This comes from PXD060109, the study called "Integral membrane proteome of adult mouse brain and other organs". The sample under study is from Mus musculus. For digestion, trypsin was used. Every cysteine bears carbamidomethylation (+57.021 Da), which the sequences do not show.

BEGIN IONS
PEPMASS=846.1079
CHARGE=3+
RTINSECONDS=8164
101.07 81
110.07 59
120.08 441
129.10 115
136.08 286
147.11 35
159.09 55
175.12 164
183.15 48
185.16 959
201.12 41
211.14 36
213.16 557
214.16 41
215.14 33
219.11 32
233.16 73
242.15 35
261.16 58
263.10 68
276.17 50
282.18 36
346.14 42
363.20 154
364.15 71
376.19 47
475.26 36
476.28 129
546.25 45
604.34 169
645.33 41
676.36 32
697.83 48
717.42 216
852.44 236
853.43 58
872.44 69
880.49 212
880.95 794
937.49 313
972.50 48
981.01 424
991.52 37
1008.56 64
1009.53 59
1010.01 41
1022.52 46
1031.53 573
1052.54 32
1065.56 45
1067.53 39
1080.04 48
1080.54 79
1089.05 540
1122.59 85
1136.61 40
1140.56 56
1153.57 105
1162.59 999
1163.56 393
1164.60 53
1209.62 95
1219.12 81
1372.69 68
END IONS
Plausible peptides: not identified
Measured neutral mass: 2535.302 Da